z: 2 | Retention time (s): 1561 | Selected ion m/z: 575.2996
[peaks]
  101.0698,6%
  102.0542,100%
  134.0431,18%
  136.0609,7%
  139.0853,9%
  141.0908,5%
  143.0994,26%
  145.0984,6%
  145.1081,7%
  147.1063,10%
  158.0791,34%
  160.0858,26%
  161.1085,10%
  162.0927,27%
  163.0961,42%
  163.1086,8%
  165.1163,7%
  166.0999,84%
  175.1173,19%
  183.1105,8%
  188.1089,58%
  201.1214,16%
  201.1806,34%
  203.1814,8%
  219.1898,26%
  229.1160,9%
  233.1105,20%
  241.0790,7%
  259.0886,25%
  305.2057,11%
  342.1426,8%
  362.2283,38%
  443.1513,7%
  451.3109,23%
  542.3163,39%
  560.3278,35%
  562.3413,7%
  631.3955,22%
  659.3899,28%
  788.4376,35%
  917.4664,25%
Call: [+304.2054]-GPTVEEVD (0.99)
Calculated monoisotopic mass: 1148.5868 Da
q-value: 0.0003
Observed mass: 1148.585 Da
Order not fixed by the main ion series: P2-T3
What each peak is:
imm. E 102.0542
b3-H2O 542.3163
b1 362.2283
b5 788.4376
b3 560.3278
b4 659.3899
y2 233.1105
y1 134.0431

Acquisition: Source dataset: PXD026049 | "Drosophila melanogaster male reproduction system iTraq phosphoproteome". Source species: Drosophila melanogaster. Experimental condition: material: male reproductive system (testis, accessory gland, ejaculatory duct, ejaculatory bulb); extract: TiO2 phosphopeptide enrichment; mixed conditions: Wolbachia wMel-infected and uninfected males, 3 replicates each. Enzymatic digestion was performed using trypsin. Tandem mass spectra were obtained on Q Exactive HF by means of HCD fragmentation.